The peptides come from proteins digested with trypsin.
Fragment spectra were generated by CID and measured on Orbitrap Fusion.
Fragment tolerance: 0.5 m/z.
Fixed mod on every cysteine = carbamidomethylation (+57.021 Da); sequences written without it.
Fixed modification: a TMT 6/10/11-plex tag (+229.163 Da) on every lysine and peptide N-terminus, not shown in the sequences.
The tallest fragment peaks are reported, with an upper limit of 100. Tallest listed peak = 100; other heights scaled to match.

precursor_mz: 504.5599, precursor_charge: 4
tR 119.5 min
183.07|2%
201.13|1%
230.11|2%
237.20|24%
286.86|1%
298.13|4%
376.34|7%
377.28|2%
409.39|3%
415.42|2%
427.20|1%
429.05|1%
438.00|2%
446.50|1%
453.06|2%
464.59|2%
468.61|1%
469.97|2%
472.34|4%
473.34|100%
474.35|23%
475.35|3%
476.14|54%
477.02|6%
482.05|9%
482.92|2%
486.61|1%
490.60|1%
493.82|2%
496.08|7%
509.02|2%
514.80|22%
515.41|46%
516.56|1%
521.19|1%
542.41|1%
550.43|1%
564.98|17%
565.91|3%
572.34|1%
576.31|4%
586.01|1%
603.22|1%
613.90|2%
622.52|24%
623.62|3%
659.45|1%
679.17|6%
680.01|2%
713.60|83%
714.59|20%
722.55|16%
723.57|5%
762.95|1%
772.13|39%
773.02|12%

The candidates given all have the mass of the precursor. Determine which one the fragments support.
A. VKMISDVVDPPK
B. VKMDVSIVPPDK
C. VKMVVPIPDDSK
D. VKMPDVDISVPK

VKMPDVDISVPK, labeled D. The counts of b and y ions that match are 7 for A, 6 for B, 4 for C and 14 for D.

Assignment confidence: 99%
Fragment ions:
473.34 → y2
713.60 → b9-H2O++
515.41 → b5++
772.13 → b10++
622.52 → b7++
237.20 → y2++
474.35 → y2 13C
564.98 → b6++
722.55 → b9++
376.34 → y1
679.17 → b8++
409.39 → b3++
493.82 → y7++
377.28 → y1 13C